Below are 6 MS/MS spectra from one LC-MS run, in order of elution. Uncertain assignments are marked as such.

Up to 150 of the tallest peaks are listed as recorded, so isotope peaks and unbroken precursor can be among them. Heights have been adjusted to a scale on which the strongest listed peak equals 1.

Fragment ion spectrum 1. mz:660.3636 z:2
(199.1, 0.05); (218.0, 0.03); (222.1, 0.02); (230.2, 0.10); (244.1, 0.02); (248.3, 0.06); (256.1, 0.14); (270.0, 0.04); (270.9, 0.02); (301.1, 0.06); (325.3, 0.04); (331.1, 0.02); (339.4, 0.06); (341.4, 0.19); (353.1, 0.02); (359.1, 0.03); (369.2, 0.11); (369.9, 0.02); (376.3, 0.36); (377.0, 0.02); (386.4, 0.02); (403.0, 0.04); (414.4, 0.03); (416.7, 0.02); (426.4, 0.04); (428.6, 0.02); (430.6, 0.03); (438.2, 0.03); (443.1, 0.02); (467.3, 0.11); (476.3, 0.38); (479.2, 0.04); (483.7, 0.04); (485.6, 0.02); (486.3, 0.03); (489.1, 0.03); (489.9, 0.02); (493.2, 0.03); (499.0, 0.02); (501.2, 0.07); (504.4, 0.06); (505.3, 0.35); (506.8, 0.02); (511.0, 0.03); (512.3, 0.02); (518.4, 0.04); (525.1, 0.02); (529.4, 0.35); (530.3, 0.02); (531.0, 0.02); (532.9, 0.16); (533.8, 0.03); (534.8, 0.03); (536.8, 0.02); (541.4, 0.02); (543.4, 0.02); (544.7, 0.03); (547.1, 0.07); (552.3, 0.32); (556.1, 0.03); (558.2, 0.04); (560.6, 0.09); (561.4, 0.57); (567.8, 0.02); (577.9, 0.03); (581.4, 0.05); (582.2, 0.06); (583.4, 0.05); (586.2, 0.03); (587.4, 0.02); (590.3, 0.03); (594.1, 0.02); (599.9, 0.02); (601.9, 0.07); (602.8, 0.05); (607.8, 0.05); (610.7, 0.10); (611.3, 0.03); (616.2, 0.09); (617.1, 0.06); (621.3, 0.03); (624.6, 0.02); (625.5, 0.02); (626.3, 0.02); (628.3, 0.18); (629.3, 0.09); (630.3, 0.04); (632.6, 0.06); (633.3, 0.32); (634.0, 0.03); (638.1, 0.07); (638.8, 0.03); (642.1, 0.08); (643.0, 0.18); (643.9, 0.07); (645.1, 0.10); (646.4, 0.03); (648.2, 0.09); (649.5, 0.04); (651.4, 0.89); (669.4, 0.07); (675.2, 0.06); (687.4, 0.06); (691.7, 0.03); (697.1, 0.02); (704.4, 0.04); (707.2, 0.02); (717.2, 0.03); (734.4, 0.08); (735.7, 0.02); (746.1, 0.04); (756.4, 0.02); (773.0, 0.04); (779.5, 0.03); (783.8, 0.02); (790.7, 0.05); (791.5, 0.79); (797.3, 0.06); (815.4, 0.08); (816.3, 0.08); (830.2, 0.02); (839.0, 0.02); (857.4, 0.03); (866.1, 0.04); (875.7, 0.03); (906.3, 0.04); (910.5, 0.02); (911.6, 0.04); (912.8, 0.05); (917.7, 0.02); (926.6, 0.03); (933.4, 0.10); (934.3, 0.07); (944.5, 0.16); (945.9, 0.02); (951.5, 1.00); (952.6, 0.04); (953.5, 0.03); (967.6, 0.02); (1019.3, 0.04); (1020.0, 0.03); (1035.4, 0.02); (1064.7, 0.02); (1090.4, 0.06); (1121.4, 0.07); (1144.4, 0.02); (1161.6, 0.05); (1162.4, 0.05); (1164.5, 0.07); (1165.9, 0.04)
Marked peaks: y_1 376.3; y_2 505.3; y_3 633.3; y_4 734.4; y_5 791.5; y_6 951.5; y_6^2+ 476.3; y_7^2+ 532.9; y_8^2+ 561.4; y_9^2+ 610.7; b_2 199.1; b_3 256.1; b_4 369.2; b_5 529.4; b_6 586.2; b_7 687.4; b_8 815.4; b_9 944.5; y_6-H2O 933.4; y_6-H2O^2+ 467.3; y_8-H2O^2+ 552.3; a_4 341.4; parent-H2O^2+ 651.4; b_5 iso1 530.3; y_6-H2O iso1 934.3; y_6 iso1 952.6
Best hit: VVGIC(cam)GTQEK(tmt)
Estimated confidence: 0.99
Other contenders: none close
PTMs: carbamidomethylation on C5 and a TMT 6/10/11-plex tag on K10 | Chemical formula: C53[13C]4H99N14[15N]O18S | Calculated monoisotopic mass: 1318.7118 Da | Precursor mass error: +0.7 ppm | Residues the ladder does not order: none

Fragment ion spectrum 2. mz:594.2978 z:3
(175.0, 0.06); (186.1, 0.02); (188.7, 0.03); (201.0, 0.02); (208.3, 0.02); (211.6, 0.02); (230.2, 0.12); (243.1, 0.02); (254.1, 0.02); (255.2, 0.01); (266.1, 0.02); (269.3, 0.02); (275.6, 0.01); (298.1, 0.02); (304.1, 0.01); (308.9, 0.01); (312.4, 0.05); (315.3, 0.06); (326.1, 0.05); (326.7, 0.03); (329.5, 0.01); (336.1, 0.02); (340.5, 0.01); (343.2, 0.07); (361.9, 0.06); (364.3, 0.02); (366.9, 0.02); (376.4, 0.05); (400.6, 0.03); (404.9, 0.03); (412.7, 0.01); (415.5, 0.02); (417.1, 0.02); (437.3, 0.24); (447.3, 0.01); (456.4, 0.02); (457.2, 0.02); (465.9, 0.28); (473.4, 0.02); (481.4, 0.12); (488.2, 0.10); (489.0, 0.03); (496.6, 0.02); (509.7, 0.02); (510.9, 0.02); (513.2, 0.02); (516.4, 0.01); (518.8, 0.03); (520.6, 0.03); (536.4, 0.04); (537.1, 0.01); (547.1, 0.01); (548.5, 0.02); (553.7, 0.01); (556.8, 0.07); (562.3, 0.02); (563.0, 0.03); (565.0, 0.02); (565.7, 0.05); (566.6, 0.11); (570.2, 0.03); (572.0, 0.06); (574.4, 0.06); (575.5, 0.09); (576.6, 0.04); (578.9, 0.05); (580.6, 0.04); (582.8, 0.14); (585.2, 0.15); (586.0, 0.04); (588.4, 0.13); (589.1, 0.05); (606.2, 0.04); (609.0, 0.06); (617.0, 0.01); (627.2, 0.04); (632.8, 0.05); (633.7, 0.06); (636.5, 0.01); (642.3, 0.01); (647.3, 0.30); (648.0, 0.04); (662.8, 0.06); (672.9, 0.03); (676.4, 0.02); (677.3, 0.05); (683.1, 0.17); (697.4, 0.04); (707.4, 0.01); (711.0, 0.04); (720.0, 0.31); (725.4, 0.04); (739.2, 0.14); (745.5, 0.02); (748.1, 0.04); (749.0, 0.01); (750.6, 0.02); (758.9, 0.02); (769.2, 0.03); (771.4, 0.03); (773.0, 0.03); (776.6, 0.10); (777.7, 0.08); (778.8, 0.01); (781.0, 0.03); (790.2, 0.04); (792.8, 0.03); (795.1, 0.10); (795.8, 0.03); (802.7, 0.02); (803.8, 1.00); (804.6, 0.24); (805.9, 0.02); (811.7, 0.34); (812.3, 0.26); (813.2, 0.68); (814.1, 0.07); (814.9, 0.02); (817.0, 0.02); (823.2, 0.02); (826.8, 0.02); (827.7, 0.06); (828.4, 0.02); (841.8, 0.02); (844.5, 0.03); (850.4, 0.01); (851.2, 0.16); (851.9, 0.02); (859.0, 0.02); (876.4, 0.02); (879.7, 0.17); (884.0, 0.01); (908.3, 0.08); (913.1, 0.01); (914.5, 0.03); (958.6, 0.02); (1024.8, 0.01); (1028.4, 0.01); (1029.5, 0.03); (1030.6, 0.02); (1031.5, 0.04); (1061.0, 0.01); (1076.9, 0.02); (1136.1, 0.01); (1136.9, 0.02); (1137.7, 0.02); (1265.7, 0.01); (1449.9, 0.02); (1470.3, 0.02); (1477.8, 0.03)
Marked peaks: y_1 175.0; y_4 488.2; y_8^2+ 465.9; y_12^2+ 662.8; y_14^2+ 720.0; b_1 343.2; b_7 851.2; b_9^2+ 536.4; b_10^2+ 572.0; b_11^2+ 647.3; b_12^2+ 683.1; b_13 1477.8; b_13^2+ 739.2; b_14^2+ 803.8; y_11-H2O^2+ 585.2; b_14-H2O^2+ 795.1; a_1 315.3; parent-H2O^3+ 588.4
Best hit: (tmt)-IGGHGAEYGAEALER with a sodium ion in place of a proton (+21.982 Da); the site is not settled
Estimated confidence: 0.90
Other contenders: none close

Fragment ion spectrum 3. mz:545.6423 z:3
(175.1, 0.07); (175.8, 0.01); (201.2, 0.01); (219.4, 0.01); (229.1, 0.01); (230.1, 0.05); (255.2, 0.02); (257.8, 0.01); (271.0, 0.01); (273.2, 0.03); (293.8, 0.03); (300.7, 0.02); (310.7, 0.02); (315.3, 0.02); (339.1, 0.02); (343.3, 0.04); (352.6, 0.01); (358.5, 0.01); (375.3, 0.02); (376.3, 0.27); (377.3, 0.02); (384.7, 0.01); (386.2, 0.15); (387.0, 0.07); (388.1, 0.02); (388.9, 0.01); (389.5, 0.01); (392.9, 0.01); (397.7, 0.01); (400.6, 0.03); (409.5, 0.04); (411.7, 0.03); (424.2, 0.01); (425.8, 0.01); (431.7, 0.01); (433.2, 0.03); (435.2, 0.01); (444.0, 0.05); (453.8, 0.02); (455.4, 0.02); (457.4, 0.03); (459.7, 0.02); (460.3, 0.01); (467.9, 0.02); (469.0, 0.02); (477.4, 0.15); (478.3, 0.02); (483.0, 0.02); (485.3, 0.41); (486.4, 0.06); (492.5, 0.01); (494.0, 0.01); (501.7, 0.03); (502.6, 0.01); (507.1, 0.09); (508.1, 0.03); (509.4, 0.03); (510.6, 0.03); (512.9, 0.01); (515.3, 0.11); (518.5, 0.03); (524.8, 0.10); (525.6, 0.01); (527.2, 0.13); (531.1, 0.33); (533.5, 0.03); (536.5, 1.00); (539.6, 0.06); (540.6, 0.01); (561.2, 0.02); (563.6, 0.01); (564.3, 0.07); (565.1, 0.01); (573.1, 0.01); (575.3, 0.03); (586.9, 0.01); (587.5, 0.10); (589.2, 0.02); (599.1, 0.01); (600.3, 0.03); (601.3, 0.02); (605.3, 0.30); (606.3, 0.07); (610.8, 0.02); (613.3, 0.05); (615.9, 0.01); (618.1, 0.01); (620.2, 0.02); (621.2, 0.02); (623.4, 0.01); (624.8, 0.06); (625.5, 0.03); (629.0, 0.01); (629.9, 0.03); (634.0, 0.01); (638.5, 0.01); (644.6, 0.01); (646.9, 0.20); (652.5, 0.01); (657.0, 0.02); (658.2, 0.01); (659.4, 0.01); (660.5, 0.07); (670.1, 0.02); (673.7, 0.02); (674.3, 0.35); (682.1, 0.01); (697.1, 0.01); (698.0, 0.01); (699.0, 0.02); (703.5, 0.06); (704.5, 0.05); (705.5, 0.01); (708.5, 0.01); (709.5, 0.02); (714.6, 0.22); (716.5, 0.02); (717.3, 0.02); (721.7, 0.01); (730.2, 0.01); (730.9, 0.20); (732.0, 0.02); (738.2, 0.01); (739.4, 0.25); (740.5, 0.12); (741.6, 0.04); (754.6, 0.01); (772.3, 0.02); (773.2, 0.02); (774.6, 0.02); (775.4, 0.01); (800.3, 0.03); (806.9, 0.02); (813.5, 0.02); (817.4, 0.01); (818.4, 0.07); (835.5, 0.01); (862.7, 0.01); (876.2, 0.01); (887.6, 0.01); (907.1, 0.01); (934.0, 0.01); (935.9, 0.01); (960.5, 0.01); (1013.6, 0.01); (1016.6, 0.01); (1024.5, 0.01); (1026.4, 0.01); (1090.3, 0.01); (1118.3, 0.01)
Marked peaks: none
Best hit: unassigned

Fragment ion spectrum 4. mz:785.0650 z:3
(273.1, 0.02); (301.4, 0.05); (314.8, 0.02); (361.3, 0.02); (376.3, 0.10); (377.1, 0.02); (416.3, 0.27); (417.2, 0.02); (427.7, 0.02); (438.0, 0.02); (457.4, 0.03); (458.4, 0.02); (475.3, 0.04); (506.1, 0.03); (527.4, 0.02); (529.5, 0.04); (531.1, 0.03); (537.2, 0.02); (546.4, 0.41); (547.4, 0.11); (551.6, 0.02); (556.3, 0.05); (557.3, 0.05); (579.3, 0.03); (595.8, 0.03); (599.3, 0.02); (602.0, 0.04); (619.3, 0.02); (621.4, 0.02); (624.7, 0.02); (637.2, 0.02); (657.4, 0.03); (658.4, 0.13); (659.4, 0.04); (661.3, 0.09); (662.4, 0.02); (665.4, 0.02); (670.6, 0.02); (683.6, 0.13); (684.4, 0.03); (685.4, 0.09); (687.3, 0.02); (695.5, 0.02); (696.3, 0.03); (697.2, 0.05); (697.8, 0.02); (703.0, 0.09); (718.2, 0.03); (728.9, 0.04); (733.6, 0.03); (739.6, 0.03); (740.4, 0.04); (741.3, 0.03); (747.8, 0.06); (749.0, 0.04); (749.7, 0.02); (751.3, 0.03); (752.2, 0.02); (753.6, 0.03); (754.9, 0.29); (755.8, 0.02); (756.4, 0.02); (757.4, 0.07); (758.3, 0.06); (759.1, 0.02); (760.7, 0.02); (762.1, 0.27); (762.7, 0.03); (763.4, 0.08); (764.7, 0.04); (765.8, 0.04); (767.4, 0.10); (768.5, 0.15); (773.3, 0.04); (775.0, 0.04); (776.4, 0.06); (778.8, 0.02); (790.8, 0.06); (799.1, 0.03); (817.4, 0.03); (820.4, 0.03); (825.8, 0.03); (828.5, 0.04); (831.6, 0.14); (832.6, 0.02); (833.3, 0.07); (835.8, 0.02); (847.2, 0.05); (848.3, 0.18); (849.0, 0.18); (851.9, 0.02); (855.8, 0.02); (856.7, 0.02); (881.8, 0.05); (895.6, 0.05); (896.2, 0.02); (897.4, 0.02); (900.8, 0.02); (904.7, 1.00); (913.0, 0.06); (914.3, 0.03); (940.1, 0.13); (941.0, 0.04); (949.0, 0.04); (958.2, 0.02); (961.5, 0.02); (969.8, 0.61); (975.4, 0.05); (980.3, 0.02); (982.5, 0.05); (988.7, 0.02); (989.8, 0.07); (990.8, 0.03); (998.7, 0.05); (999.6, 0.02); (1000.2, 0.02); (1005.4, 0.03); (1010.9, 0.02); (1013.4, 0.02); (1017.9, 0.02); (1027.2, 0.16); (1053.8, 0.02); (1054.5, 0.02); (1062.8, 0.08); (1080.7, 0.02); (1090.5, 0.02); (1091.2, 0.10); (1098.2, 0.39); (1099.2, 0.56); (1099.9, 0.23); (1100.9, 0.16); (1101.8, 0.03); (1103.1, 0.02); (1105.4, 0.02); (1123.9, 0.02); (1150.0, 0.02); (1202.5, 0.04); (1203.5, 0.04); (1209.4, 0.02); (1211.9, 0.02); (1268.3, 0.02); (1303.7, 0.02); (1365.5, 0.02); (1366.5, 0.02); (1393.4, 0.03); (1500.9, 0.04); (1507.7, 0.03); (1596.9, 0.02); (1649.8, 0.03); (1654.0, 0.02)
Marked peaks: y_1 376.3; y_2 475.3; y_3 546.4; y_4 661.3; y_6 831.6; y_7 982.5; y_9 1202.5; y_9^2+ 602.0; y_10^2+ 683.6; y_11^2+ 763.4; y_13^2+ 848.3; y_14^2+ 913.0; y_15^2+ 969.8; y_16^2+ 1027.2; b_1 301.4; b_2 416.3; b_4 658.4; b_5 757.4; b_6 828.5; b_11^2+ 762.1; b_14^2+ 904.7; b_15^2+ 940.1; y_2-H2O 457.4; y_1 iso1 377.1; b_2 iso1 417.2; y_3 iso1 547.4; b_4 iso1 659.4; y_4 iso1 662.4; y_6 iso1 832.6; y_9 iso1 1203.5
Best hit: (tmt)-ADIEVAC(cam)YGYEGIDAVK(tmt) + a sodium ion in place of a proton (+21.982 Da) (site open)
Estimated confidence: 0.90
Other contenders: none close

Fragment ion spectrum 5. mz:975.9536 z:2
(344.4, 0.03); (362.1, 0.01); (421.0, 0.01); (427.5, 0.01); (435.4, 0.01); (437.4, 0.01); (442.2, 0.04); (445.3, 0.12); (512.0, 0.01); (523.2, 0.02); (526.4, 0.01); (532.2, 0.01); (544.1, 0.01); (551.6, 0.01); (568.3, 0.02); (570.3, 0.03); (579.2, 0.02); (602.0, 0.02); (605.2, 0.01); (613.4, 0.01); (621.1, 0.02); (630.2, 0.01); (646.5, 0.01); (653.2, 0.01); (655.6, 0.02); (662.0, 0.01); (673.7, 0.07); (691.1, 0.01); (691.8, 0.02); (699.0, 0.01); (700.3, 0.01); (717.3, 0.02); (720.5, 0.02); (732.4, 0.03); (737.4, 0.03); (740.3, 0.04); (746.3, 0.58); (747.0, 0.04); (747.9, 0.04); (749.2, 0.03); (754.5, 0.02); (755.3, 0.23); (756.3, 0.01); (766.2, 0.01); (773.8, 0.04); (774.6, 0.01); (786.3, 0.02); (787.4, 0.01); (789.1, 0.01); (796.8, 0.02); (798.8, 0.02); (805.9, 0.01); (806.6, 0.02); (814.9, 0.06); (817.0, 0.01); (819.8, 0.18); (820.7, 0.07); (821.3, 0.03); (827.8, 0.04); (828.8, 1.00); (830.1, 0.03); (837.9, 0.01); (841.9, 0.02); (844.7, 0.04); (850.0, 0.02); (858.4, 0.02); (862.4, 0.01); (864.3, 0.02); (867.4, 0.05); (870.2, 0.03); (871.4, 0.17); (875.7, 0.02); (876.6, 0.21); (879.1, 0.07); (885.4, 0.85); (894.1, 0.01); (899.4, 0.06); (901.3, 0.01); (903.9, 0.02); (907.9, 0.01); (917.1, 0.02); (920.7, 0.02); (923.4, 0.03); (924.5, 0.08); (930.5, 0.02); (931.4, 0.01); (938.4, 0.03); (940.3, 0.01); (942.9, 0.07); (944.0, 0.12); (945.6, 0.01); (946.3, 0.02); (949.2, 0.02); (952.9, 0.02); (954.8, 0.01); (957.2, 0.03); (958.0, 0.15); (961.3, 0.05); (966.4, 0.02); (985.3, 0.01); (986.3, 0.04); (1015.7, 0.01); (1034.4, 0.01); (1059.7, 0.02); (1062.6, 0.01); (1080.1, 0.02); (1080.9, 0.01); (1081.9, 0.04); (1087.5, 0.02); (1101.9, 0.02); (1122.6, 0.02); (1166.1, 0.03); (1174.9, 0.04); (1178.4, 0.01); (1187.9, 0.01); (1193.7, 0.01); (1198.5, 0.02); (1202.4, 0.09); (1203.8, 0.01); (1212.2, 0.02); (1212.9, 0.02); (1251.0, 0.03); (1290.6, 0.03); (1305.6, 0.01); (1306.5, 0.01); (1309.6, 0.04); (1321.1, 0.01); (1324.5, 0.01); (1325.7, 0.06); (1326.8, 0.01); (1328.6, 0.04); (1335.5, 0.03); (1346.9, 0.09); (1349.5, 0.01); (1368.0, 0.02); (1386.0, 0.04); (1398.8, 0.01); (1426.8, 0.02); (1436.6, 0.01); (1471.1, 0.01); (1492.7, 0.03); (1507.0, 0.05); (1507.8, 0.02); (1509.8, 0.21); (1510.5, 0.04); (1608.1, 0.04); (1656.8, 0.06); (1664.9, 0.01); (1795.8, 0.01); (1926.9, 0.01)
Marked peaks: y_3 442.2; y_7 864.3; b_1 344.4; b_2 445.3; b_5 740.3; b_6 871.4; b_8 1087.5; b_9 1202.4; b_11 1346.9; b_12 1509.8; b_13 1656.8; b_11-H2O 1328.6; b_12-NH3 1492.7
Best hit: (tmt)-NTPPTMDTDGSYFLY
Estimated confidence: 0.90
Other contenders: none close
PTMs: a TMT 6/10/11-plex tag on the N-terminus | Chemical formula: C85[13C]4H128N17[15N]O29S | Calculated monoisotopic mass: 1949.8920 Da | Precursor mass error: +0.3 ppm | Specificity: one end was not made by the enzyme | Residues the ladder does not order: P3-T5, D7-T8, G10-S11, L14-Y15

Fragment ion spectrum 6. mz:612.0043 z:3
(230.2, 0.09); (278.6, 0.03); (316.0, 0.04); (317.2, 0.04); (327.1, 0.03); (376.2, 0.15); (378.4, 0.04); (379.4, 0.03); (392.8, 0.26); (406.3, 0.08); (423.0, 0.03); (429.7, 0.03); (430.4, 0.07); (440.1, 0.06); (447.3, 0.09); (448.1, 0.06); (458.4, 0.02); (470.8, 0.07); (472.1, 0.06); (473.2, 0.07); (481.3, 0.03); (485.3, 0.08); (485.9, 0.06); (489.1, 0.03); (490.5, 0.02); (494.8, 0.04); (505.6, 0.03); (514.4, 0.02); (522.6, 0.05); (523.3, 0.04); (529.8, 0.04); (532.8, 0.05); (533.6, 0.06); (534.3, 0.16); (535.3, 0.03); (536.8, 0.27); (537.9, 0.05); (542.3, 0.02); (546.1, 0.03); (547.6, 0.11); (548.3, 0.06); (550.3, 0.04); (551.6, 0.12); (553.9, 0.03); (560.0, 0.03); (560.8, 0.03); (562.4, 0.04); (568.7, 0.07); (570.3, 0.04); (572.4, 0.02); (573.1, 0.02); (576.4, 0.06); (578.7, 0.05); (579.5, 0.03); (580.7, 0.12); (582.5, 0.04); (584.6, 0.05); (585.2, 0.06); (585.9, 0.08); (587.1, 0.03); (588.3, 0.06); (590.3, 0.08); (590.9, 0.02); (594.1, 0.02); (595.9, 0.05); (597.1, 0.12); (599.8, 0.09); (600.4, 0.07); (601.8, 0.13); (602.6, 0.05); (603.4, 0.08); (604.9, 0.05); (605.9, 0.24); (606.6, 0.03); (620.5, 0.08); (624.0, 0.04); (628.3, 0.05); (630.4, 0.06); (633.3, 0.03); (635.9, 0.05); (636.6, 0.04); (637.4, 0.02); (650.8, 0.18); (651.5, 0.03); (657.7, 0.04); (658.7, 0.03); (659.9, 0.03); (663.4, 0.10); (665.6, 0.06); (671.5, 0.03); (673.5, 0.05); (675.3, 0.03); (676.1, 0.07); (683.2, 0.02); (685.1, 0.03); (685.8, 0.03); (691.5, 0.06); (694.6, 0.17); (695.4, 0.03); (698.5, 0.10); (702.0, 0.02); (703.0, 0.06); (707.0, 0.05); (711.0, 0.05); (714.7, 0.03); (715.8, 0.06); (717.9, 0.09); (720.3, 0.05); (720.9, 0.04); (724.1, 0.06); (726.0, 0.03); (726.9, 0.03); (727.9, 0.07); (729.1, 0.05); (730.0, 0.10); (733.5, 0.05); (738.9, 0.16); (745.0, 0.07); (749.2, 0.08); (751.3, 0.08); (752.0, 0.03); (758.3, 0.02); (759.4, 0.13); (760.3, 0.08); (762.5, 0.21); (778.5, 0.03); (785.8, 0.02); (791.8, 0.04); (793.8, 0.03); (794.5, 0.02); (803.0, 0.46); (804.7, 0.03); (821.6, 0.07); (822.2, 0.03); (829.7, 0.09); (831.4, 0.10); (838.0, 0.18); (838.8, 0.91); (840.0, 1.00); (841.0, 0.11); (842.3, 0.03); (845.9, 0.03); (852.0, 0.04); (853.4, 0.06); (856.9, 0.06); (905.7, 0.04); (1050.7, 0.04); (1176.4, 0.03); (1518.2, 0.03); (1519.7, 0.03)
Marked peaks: y_1 376.2; y_2 447.3; y_3 534.3; y_4 663.4; y_5 762.5; y_12^2+ 759.4; b_5 751.3; b_8^2+ 536.8; b_10^2+ 650.8; b_11^2+ 694.6; b_12^2+ 730.0; y_3 iso1 535.3
Best hit: (tmt)-SLFSSIGEVESAK(tmt) with a sodium ion in place of a proton (+21.982 Da) (unlocalised)
Estimated confidence: 0.90
Other contenders: none close

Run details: Species listed for the study: Homo sapiens and Mus musculus. The study asks how the CTLH (GID) ubiquitin ligase complex, directed by YPEL5, eliminates RNA-regulatory proteins during late erythropoiesis. These runs are the 12 basic reversed-phase fractions of one TMT-multiplexed proteomics experiment on sorted blood reticulocytes, apparently comparing mice deficient in UBE2H or MAEA (CTLH pathway components) with controls. Recorded for this sample: material: sorted blood reticulocytes; method: TMT multiplexed, SPS-MS3 with FAIMS; fraction: BPRP fraction 11. Proteins were cut into peptides with trypsin. Fragment ions were generated by CID. Low-resolution MS/MS; allow 0.5 m/z on fragment masses.